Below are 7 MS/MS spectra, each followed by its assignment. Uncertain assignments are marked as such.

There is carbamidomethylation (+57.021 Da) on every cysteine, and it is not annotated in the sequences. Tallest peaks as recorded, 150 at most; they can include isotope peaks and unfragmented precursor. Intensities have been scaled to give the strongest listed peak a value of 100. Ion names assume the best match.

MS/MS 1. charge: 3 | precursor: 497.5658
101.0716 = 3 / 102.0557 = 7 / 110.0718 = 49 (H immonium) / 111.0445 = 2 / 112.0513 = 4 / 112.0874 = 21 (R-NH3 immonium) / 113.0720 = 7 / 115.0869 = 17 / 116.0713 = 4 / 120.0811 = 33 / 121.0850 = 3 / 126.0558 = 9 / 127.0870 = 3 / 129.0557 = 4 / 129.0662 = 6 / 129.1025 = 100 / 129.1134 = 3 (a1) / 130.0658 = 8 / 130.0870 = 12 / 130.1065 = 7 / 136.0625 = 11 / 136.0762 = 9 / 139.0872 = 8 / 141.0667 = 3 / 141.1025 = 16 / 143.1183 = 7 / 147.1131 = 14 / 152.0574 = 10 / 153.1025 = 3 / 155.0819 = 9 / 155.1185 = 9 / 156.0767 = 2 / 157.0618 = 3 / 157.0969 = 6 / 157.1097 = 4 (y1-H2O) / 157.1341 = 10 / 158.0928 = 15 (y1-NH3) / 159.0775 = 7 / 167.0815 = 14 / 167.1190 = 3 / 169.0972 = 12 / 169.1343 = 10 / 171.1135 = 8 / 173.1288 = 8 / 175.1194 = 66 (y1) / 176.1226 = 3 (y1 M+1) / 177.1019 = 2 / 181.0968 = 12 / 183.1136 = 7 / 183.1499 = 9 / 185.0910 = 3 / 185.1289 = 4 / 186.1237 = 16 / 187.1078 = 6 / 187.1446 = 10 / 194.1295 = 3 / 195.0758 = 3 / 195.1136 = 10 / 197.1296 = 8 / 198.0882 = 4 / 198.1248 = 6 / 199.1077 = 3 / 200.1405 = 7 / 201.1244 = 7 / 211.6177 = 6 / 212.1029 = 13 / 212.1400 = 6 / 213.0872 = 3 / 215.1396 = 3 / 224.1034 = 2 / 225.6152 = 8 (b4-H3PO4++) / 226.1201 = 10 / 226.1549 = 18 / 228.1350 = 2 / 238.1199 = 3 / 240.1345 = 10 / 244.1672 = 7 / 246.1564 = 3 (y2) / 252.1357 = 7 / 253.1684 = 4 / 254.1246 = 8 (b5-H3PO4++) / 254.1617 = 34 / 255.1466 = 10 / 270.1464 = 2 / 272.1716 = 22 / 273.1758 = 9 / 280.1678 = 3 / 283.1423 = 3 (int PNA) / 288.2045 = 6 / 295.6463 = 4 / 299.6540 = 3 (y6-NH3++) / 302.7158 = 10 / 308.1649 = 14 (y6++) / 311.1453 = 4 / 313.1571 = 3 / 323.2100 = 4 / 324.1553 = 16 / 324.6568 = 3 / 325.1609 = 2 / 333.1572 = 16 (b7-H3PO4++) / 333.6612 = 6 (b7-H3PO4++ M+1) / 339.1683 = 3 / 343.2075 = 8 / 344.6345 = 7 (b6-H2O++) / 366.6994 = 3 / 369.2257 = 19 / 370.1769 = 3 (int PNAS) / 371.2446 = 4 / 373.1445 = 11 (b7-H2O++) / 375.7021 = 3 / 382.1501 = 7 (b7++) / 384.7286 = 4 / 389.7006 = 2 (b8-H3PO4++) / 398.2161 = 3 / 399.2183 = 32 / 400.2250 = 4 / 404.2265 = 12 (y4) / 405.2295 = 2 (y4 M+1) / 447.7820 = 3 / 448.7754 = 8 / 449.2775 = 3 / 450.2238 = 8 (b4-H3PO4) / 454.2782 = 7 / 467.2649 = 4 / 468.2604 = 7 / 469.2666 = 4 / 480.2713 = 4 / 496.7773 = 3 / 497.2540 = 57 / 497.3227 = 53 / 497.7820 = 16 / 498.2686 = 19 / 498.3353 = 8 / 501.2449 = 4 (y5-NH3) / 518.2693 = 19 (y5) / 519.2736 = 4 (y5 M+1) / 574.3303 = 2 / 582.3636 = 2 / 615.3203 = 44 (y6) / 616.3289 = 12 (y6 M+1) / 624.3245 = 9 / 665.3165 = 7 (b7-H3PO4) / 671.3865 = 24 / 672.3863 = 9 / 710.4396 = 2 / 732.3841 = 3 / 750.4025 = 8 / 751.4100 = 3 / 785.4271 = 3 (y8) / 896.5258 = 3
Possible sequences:
  RS[+79.9663]SHGTGLPNASAR (possible)
  RSS[+79.9663]HGTGLPNASAR (possible)
Same sequence; the site is what is uncertain.

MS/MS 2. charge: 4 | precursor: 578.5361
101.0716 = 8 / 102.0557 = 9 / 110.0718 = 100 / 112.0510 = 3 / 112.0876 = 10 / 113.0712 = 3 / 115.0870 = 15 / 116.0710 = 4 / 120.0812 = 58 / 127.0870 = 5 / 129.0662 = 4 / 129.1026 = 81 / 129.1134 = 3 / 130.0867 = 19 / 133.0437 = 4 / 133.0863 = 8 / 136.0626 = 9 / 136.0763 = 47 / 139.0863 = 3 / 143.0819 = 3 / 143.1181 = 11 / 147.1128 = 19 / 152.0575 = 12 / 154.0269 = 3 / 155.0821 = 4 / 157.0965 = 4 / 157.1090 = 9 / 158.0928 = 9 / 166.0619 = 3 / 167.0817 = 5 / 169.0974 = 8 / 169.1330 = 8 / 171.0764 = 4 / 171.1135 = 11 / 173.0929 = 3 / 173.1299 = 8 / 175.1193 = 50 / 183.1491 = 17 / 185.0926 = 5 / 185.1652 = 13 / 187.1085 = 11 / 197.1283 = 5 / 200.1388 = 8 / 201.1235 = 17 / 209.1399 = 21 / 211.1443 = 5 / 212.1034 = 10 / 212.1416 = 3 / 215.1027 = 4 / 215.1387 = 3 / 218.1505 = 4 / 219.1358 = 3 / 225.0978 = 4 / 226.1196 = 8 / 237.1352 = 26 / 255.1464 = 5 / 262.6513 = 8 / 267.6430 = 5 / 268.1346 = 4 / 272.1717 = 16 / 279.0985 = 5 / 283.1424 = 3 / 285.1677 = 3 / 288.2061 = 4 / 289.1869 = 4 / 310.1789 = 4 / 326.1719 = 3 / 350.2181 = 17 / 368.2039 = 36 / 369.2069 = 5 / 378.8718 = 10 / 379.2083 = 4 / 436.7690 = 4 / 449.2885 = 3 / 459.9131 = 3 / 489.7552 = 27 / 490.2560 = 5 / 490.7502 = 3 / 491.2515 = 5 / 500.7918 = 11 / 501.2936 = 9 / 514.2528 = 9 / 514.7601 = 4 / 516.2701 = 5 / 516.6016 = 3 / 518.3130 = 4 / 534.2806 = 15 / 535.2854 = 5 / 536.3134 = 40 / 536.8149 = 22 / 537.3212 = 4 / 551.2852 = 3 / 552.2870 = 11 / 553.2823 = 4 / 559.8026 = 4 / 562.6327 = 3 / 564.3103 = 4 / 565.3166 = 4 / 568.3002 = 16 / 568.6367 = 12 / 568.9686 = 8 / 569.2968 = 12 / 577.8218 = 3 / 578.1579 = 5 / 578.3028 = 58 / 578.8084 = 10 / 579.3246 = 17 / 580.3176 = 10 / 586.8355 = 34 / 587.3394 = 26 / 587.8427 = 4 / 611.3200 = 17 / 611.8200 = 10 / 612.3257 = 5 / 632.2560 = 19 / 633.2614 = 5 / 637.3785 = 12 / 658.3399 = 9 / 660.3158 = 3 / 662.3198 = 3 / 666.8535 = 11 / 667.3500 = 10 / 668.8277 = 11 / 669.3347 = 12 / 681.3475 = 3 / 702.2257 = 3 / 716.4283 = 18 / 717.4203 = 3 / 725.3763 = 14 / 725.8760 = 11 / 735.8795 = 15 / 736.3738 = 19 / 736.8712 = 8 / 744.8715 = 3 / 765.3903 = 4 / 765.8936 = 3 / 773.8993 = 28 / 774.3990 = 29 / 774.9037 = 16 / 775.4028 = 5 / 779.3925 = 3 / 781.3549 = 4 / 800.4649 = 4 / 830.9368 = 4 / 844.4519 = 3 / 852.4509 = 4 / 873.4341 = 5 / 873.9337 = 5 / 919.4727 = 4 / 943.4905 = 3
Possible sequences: no peptide assigned

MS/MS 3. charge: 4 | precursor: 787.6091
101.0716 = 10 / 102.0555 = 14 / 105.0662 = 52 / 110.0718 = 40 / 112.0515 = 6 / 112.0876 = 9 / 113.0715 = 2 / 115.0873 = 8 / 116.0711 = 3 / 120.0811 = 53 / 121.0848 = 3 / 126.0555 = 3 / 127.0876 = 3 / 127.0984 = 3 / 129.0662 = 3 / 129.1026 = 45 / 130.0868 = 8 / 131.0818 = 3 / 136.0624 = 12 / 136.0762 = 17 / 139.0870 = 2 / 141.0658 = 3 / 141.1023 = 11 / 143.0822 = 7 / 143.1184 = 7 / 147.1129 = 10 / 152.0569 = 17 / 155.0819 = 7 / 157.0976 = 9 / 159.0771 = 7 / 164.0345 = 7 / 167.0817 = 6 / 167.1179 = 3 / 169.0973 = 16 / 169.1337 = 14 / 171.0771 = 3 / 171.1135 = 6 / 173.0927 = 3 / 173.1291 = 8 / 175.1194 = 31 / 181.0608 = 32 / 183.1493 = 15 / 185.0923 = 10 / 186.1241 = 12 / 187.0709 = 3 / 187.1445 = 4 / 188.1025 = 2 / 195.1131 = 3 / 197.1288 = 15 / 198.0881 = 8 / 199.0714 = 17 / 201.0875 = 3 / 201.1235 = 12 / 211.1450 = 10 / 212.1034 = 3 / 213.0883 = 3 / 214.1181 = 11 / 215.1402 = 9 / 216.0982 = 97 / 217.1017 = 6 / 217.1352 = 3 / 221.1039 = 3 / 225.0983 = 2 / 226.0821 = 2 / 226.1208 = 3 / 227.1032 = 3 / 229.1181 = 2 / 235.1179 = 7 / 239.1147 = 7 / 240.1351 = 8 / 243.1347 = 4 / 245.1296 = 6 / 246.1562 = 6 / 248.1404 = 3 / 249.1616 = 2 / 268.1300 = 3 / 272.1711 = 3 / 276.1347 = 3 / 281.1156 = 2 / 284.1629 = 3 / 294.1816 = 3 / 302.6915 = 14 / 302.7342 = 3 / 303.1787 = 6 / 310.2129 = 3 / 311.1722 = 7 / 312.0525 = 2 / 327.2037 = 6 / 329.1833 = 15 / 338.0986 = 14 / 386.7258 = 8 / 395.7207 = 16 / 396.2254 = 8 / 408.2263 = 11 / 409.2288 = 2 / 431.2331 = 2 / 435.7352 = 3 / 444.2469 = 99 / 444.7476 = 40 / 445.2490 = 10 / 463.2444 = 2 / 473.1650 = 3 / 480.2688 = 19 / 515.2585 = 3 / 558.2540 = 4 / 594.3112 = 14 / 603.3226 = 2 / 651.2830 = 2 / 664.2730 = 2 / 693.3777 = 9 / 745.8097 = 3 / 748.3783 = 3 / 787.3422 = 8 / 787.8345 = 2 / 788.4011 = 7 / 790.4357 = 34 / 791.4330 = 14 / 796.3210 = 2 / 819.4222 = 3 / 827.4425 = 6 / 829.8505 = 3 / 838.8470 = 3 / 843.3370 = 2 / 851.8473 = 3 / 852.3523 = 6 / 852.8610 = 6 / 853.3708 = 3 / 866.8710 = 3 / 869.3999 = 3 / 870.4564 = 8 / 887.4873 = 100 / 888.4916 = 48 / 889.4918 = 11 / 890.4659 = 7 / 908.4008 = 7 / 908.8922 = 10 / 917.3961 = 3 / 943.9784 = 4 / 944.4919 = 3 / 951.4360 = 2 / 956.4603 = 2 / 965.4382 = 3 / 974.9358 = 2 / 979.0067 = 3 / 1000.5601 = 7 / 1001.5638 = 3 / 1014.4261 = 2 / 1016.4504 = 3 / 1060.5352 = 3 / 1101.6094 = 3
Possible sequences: no reliable match

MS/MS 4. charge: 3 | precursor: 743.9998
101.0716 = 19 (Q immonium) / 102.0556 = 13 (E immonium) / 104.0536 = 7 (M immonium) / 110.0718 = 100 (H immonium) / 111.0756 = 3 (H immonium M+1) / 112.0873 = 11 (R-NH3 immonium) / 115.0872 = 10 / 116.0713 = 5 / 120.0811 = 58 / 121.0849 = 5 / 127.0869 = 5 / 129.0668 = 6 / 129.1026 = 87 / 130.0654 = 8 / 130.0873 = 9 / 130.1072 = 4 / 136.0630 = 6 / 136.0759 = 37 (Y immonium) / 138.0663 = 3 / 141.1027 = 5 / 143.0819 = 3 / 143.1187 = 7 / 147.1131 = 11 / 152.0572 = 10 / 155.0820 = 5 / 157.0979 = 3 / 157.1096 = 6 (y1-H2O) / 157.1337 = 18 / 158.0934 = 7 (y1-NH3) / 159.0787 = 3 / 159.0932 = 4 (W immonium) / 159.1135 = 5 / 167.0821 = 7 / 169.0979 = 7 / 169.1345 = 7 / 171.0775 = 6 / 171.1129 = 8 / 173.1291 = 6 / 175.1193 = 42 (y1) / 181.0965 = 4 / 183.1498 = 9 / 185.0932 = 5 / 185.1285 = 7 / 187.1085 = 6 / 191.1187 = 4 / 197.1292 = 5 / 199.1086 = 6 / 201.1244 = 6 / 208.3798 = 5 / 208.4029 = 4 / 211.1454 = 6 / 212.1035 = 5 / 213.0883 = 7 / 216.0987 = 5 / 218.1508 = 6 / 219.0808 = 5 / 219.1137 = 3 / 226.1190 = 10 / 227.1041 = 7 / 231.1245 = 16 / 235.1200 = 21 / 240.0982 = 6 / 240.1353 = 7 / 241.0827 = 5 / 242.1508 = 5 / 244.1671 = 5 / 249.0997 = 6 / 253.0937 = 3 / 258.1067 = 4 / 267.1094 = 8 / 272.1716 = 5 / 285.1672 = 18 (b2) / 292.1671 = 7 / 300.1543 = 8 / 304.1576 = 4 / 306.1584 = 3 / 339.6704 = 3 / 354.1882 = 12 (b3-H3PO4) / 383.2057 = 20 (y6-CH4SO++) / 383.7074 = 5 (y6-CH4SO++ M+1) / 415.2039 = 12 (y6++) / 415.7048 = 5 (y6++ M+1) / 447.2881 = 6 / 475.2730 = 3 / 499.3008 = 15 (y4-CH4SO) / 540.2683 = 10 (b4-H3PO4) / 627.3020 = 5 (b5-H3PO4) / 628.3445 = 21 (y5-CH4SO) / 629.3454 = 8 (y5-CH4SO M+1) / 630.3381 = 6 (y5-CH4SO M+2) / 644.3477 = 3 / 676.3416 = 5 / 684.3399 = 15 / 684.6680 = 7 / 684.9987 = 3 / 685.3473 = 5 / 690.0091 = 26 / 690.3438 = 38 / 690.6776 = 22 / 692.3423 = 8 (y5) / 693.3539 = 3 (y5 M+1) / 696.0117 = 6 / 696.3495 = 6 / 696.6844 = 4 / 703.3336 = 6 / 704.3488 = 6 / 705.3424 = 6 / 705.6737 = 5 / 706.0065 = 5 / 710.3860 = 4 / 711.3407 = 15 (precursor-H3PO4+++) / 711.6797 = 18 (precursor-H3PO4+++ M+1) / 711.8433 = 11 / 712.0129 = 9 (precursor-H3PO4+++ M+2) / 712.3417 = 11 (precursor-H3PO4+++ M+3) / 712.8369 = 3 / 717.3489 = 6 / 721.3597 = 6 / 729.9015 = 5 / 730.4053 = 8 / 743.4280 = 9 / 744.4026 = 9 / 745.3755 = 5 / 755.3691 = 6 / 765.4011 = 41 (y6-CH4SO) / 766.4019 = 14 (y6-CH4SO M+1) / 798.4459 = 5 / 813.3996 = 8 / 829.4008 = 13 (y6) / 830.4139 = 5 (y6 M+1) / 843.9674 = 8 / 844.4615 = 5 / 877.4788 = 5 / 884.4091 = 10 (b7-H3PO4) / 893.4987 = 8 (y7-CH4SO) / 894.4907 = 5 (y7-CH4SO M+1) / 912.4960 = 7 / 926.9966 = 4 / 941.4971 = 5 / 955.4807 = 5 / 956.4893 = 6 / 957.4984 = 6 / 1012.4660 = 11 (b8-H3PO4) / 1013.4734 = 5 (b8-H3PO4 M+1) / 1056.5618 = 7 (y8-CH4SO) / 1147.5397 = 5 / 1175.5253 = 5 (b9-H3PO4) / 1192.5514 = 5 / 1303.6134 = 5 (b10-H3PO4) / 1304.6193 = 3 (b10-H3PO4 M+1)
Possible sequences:
  RQS[+79.9663]WSQEQYKHEM[+15.9949]QLR (probable)
  RQSWS[+79.9663]QEQYKHEM[+15.9949]QLR (unlikely)
Same sequence; the site is what is uncertain.
Backbone bonds with an ion: 4 of 15

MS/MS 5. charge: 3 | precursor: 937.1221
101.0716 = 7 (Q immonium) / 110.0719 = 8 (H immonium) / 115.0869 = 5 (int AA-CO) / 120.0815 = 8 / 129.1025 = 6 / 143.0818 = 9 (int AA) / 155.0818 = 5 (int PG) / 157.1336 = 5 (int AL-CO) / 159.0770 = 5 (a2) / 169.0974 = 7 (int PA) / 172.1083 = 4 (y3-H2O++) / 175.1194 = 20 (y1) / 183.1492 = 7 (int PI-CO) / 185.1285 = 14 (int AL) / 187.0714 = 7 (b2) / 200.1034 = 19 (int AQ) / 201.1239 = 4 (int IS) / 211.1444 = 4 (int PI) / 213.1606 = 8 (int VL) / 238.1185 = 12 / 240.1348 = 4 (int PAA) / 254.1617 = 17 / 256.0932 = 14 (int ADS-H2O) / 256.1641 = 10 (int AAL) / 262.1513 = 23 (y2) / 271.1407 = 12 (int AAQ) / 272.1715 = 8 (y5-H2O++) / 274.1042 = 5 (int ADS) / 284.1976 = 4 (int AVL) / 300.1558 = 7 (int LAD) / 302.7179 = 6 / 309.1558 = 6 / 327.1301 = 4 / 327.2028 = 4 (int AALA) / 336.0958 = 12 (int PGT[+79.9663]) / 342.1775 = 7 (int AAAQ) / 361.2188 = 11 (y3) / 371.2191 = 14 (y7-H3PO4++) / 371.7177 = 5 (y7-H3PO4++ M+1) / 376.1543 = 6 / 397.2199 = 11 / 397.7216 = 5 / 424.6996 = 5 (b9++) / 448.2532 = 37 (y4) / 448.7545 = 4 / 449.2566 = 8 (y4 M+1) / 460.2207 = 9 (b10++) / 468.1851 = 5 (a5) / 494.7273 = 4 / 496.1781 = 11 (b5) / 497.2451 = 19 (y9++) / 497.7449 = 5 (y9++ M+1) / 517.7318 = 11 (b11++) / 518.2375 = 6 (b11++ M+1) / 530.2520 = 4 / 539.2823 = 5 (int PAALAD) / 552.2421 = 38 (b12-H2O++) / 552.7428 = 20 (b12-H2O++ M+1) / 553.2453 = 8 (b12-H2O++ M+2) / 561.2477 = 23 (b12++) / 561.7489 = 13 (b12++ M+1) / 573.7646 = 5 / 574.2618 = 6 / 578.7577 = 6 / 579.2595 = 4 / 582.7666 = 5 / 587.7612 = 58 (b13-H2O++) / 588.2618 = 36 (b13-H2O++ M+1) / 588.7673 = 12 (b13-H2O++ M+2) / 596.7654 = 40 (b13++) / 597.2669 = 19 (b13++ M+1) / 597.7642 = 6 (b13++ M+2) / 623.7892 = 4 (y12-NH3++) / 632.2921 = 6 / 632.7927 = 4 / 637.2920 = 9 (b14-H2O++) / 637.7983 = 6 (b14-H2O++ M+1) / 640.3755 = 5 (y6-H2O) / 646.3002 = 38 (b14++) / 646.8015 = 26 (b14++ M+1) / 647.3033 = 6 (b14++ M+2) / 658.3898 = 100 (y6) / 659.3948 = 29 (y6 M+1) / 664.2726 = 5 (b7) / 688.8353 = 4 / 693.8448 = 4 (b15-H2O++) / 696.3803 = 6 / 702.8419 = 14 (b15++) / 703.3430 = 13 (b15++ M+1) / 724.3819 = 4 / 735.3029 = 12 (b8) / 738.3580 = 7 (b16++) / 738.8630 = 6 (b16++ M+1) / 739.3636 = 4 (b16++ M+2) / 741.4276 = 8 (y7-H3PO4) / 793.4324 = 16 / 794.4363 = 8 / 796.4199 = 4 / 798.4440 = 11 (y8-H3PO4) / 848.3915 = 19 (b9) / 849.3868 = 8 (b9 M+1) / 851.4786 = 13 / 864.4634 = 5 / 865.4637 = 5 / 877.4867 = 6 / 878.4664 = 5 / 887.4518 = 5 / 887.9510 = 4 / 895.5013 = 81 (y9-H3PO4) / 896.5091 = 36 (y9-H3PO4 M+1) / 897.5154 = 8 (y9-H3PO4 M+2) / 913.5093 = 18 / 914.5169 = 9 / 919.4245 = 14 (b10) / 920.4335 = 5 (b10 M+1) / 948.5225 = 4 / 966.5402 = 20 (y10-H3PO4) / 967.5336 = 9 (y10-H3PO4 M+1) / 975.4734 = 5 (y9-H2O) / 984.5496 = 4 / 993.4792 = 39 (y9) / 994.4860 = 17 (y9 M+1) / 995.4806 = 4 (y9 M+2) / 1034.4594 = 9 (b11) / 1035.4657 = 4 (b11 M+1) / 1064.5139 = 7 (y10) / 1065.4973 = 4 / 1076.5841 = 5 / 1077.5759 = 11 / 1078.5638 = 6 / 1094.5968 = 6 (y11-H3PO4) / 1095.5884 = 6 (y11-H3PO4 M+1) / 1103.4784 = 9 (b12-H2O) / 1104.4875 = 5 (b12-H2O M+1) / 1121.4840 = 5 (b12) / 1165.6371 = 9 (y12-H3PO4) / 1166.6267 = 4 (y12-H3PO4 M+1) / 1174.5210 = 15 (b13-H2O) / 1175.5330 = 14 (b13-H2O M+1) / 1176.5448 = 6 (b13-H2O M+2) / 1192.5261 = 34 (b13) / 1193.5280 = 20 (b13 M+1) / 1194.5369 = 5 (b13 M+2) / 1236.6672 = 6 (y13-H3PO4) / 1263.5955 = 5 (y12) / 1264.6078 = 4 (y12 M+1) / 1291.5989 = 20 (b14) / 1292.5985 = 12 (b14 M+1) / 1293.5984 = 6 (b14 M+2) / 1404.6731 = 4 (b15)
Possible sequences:
  DAGDHPAALADSAVLAAAQAPGT[+79.9663]PISVSR (confident)
Backbone bonds with an ion: 20 of 28

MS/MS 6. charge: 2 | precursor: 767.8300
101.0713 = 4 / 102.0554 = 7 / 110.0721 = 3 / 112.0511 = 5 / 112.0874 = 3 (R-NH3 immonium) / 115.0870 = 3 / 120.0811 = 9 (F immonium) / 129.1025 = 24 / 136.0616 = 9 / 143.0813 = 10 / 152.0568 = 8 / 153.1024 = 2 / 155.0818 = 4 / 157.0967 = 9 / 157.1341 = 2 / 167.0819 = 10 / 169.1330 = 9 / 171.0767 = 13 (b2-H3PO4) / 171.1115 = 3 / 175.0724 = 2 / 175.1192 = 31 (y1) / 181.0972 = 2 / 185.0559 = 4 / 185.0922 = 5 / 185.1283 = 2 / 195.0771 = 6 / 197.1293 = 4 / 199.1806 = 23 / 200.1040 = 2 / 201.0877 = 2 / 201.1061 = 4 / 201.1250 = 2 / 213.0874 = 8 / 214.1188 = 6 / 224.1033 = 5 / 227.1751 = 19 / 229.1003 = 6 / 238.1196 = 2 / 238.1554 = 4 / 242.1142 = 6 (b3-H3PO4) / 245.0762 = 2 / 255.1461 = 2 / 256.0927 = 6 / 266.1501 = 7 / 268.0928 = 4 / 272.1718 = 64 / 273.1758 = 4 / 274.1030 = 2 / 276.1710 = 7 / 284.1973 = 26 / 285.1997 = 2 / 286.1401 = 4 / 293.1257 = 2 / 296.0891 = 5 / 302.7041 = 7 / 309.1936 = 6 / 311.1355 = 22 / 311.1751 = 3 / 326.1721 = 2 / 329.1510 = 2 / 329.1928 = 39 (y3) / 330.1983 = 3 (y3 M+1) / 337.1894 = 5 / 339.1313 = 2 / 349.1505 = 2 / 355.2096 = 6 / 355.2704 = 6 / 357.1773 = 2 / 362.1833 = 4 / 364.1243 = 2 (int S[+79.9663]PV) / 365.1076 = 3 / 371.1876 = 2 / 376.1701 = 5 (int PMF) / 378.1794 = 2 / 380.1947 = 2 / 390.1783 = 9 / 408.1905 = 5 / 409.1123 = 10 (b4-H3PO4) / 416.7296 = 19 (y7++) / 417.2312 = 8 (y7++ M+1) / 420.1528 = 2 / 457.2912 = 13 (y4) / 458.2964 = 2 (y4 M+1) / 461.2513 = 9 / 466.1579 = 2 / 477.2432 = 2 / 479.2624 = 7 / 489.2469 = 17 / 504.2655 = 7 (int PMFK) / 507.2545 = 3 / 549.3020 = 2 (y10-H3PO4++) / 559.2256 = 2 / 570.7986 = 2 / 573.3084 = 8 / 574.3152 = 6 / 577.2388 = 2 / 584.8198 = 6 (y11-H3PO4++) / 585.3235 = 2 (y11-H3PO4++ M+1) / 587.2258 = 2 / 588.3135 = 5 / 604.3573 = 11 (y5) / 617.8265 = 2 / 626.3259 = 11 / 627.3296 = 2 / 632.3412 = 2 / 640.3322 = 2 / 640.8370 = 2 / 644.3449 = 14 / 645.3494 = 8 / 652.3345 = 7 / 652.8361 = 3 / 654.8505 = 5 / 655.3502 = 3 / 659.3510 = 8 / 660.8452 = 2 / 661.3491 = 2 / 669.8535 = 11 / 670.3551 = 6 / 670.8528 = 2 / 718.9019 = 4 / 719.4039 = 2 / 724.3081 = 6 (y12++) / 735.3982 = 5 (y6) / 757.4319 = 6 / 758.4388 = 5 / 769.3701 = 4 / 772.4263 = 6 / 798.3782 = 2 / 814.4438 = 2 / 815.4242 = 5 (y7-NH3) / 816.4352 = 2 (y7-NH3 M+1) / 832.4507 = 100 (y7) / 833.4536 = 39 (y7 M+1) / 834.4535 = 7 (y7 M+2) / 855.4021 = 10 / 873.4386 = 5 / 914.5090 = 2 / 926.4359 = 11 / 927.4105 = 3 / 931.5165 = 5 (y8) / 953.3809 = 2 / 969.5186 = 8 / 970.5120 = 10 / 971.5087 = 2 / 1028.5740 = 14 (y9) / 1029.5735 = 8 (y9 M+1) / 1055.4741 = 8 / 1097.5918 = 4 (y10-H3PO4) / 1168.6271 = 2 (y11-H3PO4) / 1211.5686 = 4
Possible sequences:
  ST[+79.9663]AS[+79.9663]PVPMFKPGR (likely)
  S[+79.9663]TAS[+79.9663]PVPMFKPGR (unlikely)
Same sequence; the site is what is uncertain.

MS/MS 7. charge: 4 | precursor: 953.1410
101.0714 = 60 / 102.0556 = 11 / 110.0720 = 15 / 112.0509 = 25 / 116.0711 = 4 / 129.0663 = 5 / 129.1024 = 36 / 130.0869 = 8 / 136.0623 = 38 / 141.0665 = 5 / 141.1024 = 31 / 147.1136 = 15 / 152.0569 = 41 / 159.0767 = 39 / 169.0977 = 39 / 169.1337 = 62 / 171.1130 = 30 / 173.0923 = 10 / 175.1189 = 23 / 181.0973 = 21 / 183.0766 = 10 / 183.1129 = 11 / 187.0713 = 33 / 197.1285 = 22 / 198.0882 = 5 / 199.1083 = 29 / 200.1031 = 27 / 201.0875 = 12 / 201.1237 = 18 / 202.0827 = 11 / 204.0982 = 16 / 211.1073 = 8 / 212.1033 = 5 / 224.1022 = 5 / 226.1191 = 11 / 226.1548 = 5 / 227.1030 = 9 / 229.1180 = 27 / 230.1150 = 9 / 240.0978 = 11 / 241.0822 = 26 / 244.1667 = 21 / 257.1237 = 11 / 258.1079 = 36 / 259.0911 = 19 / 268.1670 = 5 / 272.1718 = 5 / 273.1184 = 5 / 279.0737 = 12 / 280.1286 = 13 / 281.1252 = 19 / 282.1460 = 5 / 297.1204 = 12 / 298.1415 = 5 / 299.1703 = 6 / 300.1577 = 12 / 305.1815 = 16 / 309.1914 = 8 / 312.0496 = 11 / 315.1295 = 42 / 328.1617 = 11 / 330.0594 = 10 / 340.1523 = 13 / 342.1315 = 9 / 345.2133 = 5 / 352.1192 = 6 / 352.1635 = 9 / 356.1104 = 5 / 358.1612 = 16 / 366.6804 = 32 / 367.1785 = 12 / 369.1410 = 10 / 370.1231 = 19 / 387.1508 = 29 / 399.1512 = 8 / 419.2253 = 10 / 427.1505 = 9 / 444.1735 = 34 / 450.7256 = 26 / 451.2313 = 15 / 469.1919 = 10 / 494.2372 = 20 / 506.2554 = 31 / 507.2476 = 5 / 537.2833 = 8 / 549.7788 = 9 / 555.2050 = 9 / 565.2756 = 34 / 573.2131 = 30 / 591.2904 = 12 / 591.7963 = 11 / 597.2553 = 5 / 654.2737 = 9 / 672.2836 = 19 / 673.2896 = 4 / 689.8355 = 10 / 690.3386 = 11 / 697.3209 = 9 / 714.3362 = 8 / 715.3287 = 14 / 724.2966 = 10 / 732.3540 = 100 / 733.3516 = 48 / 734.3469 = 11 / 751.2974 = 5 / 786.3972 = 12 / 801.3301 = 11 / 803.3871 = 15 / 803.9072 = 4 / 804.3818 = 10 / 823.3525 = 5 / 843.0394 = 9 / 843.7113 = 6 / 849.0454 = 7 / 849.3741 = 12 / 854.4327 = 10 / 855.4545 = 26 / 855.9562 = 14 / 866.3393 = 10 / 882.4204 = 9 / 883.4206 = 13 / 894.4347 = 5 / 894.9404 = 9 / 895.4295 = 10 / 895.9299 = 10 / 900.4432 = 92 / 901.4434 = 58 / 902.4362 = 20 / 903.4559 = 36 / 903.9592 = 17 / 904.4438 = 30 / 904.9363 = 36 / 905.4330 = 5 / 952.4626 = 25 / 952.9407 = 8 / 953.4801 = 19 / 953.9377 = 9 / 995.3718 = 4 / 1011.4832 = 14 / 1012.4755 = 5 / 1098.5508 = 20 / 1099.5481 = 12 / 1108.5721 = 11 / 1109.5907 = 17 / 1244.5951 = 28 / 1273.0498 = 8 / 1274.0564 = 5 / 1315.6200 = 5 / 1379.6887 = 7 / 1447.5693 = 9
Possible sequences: no confident match

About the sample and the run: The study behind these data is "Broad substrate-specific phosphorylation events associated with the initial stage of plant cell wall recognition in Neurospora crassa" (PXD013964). Species of origin: Neurospora crassa. Which instrument? Q Exactive.